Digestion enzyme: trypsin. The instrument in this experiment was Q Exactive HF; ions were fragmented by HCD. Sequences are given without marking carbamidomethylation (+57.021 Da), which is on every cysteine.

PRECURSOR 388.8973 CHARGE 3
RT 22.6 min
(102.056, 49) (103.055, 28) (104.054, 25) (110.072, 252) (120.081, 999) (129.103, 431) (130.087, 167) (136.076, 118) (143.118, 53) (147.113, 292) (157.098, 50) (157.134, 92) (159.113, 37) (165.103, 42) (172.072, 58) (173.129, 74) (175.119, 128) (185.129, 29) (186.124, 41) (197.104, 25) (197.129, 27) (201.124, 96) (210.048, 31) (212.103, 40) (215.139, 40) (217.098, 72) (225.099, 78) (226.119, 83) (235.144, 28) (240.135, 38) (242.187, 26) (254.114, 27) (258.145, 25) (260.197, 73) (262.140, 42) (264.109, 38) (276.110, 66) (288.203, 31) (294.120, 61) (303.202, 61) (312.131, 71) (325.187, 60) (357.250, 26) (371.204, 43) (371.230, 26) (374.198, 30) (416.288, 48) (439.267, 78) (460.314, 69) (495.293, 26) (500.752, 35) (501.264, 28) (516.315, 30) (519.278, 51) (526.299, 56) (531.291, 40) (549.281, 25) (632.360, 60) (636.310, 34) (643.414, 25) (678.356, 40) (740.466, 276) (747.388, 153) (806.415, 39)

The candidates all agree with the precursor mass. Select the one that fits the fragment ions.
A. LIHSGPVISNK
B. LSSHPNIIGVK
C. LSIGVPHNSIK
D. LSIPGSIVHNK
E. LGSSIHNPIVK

B (LSSHPNIIGVK).

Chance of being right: 0.99
Peak annotations: y1-H2O+ at 129.103 | y1+ at 147.113 | y7+ at 740.466 | immonium H at 110.072 | y1-NH3+ at 130.087 | b2+ at 201.124 | y8++ at 439.267 | a2+ at 173.129 | SSH internal at 312.131 | SSH-H2O internal at 294.120 | y3+ at 303.202 | PNI internal at 325.187 | y10++ at 526.299 | y4+ at 416.288 | b6+ at 636.310 | PNIIG internal at 495.293 | y6+ at 643.414